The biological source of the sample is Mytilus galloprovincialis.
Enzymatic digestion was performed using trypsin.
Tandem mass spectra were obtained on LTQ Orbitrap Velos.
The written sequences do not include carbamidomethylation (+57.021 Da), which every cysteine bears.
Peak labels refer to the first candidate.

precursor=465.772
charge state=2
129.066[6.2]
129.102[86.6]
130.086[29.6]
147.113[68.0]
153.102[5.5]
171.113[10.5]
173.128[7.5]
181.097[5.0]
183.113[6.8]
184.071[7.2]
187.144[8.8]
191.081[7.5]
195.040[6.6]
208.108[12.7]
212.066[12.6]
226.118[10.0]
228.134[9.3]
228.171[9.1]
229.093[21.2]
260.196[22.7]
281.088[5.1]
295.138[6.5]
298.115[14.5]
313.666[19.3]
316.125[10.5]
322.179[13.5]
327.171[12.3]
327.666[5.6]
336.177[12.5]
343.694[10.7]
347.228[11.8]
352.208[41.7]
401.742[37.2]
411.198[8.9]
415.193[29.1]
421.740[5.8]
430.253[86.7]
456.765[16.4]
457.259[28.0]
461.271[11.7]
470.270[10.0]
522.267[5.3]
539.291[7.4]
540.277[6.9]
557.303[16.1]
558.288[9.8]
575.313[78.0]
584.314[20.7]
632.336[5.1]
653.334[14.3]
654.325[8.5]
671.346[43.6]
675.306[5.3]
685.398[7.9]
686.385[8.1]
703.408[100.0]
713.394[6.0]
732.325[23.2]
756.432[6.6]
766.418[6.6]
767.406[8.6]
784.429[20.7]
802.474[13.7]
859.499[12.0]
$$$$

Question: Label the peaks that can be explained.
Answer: y1 (147.113), y2 (260.196), y3 (347.228), y4 (461.271), y5 (575.313), y6 (703.408), y6^2 (352.208), y7 (802.474), y7^2 (401.742), y8 (859.499), y8^2 (430.253), b2 (129.066), b3 (228.134), b5 (470.270), b6 (584.314), b7 (671.346), b7^2 (336.177), b8 (784.429), y1-H2O (129.102), y1-NH3 (130.086), y5-H2O (557.303), y5-NH3 (558.288), y6-H2O (685.398), y6-NH3 (686.385), y6-NH3^2 (343.694), y8-NH3^2 (421.740), b7-H2O (653.334), b7-NH3 (654.325), b7-H2O^2 (327.171), b7-NH3^2 (327.666), b8-H2O (766.418), b8-NH3 (767.406), a8 (756.432), precursor-H2O^2 (456.765), precursor-NH3^2 (457.259), internal VK (228.171), internal NN (229.093), internal NNS-H2O (298.115), internal NNS (316.125)

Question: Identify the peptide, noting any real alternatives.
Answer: AGVKNNSLK - near certain, 99%

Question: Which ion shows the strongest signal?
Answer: For m/z 703.408, the assignment is y6: the last 6 residues (KNNSLK), charge 1+.

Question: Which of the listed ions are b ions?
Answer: b2, b3, b5, b6, b7 and b8.

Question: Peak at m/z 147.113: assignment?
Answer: Assignment for m/z 147.113: y1, i.e. the last residue (K), charge 1+.